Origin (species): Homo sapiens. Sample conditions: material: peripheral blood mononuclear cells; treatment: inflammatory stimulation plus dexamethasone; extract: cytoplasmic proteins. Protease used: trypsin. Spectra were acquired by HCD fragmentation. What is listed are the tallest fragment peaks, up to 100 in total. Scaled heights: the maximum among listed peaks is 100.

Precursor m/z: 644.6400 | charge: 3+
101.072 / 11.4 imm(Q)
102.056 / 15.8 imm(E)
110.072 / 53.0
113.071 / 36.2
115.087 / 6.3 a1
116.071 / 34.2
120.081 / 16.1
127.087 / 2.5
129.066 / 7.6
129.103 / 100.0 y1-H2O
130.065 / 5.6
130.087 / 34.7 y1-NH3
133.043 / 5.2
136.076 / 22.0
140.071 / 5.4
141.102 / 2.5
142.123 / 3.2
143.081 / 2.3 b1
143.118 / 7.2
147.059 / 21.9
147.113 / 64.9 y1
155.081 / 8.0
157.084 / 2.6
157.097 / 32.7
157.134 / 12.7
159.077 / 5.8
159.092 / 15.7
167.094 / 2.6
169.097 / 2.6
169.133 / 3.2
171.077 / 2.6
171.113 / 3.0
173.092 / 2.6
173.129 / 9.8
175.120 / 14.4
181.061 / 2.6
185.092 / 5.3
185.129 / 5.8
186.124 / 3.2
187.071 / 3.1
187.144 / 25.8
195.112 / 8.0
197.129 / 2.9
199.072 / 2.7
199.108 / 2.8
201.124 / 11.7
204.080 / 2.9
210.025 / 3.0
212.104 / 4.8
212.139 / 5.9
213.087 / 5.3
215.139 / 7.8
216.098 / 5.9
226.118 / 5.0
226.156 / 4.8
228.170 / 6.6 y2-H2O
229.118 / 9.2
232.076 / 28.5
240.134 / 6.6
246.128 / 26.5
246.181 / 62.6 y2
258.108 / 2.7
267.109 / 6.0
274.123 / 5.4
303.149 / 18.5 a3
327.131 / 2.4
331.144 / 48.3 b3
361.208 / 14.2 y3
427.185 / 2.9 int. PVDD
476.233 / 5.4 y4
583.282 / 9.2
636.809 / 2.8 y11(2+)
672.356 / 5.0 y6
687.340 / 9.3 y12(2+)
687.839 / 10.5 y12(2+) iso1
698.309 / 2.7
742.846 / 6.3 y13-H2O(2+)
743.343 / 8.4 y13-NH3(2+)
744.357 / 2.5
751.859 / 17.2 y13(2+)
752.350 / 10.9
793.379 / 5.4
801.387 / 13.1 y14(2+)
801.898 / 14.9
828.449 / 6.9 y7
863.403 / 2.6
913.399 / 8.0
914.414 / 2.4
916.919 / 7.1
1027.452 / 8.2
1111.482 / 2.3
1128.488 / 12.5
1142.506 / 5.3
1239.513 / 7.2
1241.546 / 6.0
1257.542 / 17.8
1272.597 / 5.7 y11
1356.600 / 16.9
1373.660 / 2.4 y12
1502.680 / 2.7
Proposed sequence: [+43.0058]-VGMVETNSQDRPVDDVK (prob. 99%)
Mods: carbamylation on the N-terminus
Mass error: -3.8 ppm
Share of listed intensity explained: 41%
Bond coverage: 11 of 16
Species: Homo sapiens
Stretches of unproven order: G2-M3, N7-D10, P12-V13